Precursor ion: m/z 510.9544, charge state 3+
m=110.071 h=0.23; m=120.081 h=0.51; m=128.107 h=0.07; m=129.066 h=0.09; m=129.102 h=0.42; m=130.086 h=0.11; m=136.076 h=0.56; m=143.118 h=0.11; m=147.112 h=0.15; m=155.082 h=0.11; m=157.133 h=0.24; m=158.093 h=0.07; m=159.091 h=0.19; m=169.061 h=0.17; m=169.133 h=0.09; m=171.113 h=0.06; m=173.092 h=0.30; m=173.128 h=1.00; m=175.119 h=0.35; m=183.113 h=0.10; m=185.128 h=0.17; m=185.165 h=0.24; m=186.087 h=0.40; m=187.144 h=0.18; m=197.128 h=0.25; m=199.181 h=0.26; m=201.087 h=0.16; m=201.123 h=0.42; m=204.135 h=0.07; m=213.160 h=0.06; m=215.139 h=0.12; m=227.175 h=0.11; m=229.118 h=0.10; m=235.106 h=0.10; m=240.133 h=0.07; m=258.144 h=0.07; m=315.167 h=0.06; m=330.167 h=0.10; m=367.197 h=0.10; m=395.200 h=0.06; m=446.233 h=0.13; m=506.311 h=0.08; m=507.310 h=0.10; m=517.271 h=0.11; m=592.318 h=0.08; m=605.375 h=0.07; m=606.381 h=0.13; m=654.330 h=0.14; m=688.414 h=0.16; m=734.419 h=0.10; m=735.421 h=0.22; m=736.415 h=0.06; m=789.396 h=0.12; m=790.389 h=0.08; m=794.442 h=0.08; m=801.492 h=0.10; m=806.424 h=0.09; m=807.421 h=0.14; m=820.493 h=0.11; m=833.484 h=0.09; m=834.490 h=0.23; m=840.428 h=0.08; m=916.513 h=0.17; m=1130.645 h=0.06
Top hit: AESITLDLGSQIKR
ID confidence: high, 90%
PTMs: none; Formula: C65H115N19O23; Monoisotopic mass: 1529.8413 Da; Matched intensity: 13%; Bonds covered: 6 of 13; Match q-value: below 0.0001; From protein: Tumor necrosis factor alpha-induced protein 2 (TNFAIP2, Q03169); Residues: 375-388; Protein's organism: Homo sapiens; Neutral mass: 1529.841 Da; Stretches of unproven order: A1-E2, S3-I4, T5-L6, G9-K13
Interpreted peaks:
y1-NH3+	158.093
a2+	173.092
y1+	175.119
b2+	201.087
y9-H2O++	506.311
y6+	688.414
y7+	801.492
y8+	916.513
y10+	1130.645

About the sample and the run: The sample was prepared from Homo sapiens. The study examines how stable lentiviral overexpression of HDAC5 changes the proteome of four urothelial carcinoma cell lines (RT112, VM-Cub-1, SW1710, UM-UC-3), each compared with its vector-only control. A benign immortalized urothelial cell line (HBLAK) with vector only was included as a non-cancerous reference. Cells lysed in urea/thiourea/CHAPS buffer, proteins stacked in acrylamide gel, in-gel trypsin digestion; label-free LC-MS on Ultimate 3000 RSLC with 2 h gradient and Q Exactive Plus, data-dependent top10; MaxQuant LFQ. Sample details: strain: RT-112; material: cultured cells; genotype: empty vector control; health: urothelial carcinoma; medium: DMEM GlutaMAX with 10% fetal calf serum. Digest: trypsin. Fragmentation was done with HCD.